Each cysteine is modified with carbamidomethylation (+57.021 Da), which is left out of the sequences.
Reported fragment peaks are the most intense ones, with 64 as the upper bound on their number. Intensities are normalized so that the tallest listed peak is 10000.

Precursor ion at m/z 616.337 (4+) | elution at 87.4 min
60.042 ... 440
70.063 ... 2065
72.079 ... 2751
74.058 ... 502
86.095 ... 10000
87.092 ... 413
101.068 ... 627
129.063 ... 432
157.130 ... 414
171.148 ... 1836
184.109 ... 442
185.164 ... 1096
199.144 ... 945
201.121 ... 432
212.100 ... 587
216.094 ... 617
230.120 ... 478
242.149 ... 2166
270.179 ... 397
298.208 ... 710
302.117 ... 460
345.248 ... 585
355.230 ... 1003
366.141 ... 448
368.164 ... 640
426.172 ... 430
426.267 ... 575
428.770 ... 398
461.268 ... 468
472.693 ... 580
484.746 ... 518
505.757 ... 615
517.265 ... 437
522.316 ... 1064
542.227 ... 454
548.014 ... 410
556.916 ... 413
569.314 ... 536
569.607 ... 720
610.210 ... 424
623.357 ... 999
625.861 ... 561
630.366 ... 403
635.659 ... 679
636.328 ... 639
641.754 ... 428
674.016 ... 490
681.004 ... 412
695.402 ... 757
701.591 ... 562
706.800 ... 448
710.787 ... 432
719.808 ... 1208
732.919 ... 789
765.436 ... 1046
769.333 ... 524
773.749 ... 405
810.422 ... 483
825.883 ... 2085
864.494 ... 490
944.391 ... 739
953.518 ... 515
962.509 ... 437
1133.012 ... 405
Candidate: GALIANPNCSTIICLVAATPLHR
Chance of being right: 90%
Next best: none found
Modifications: only the fixed ones
Calculated monoisotopic mass: 2461.2934 Da
Matched intensity: 44%
Cleavages seen: 10 of 22
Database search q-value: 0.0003
From protein: aspartate-semialdehyde dehydrogenase (L484_005522, W9R0S2)
Position in protein: 163-185
Neutral mass: 2461.319 Da
Residues the ladder does not order: G1-L3, N6-S10, T11-I12, C14-L15, P20-R23
Labelled peaks: Imm-P at 70.06 | Imm-V at 72.08 | Imm-L/I at 86.10 | b3 at 242.15 | b4 at 355.23 | b5 at 426.27 | y4 at 522.32 | y10^2 at 569.31 | y5 at 623.36 | y11^2 at 625.86 | y13^2 at 732.92 | y7 at 765.44 | y8 at 864.49

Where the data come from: The sample comes from Morus alba. Sample details: material: suspension culture cells; extract: total protein, phenol extraction, tryptic digest; treatment: control (unelicited); time: 72 h. enzyme=trypsin. Fragmentation was carried out by CID, with 6550 iFunnel Q-TOF LC/MS as the instrument.